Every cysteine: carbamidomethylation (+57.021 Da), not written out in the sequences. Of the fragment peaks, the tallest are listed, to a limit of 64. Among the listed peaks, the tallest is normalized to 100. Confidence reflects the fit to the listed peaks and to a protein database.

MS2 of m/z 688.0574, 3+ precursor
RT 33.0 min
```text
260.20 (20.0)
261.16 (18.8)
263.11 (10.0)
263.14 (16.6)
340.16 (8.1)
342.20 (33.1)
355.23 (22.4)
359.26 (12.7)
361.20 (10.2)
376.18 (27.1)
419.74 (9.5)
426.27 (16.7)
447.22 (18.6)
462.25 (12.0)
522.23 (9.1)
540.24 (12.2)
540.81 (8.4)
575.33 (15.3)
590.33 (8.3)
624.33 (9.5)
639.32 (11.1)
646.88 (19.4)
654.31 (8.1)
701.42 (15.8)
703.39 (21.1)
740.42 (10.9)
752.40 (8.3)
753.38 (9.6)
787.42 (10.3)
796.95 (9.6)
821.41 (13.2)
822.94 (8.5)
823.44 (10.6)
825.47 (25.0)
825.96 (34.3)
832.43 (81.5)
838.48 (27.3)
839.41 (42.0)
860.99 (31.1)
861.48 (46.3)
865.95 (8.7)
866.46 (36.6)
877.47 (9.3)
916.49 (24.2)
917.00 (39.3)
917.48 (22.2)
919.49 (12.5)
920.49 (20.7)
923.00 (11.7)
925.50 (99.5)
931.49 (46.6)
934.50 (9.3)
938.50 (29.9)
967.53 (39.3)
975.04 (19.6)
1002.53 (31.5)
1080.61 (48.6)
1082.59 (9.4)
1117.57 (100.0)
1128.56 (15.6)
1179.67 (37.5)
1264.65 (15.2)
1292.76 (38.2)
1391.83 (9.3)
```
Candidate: LVEAGNSVLVIEHNLDVIK, probability 0.99
Theoretical neutral mass: 2061.1470 Da; Mass error: +1.6 ppm; Share of listed intensity explained: 46%; Bond coverage: 14 of 18; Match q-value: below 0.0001; Protein's organism: Myxococcus xanthus; Measured neutral mass: 2061.150 Da
Ion assignments: {"260.20": "y2+", "342.20": "b3+", "359.26": "y3+", "419.74": "y7++", "540.81": "y9++", "590.33": "y10++", "646.88": "y11++", "654.31": "b7-NH3+", "701.42": "y6+", "752.40": "b8-H2O+", "753.38": "b8-NH3+", "796.95": "y14++", "825.47": "y15++", "838.48": "y7+", "860.99": "y16++", "861.48": "y16++ 13C", "866.46": "b9-NH3+", "916.49": "y17-H2O++", "917.00": "y17-NH3++", "925.50": "y17++", "967.53": "y8+", "975.04": "y18++", "1080.61": "y9+", "1179.67": "y10+", "1292.76": "y11+", "1391.83": "y12+"}

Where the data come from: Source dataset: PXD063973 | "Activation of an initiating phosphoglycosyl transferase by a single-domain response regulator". Source organism: Myxococcus xanthus DK 1622. Recorded for this sample: strain: DK1622 background; material: cells. Cleaved with trypsin. Spectra were acquired by HCD fragmentation; the instrument was Orbitrap Exploris 480.